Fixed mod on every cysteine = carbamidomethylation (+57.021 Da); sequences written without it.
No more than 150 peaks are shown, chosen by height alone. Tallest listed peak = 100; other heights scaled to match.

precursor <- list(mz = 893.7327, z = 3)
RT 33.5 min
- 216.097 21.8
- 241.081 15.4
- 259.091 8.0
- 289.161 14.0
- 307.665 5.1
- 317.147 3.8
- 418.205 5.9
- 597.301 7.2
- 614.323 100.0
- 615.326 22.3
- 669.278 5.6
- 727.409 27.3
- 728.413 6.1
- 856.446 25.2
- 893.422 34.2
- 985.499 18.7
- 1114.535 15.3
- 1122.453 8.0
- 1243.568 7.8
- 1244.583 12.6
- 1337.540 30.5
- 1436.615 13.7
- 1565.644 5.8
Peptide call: SQTTTERDSDTDVEEEELPVENR
Certainty: 0.99
Theoretical neutral mass: 2678.1791 Da
Bond coverage: 11 of 22
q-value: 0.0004
Taxon: Homo sapiens
Measured neutral mass: 2678.176 Da
Peaks accounted for: 216.097 b2; 241.081 internal-EE-H2O; 259.091 internal-EE; 289.161 y2; 307.665 y5++; 317.147 b3; 418.205 y3; 597.301 y5-NH3; 614.323 y5; 615.326 y5 isotope; 669.278 b12++; 727.409 y6; 728.413 y6 isotope; 856.446 y7; 985.499 y8; 1114.535 y9; 1243.568 y10; 1337.540 b12; 1436.615 b13; 1565.644 b14

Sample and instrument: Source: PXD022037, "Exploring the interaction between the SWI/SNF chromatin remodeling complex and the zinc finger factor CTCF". The sample originates from Homo sapiens. Sample details: strain: WiT49; material: cell lysate immunoprecipitate; genotype: CTCF overexpression; treatment: anti-CTCF immunoprecipitation; lysate pretreatment: none. Peptides were generated by digestion with trypsin. The instrument was Q Exactive HF, and the fragmentation method was HCD.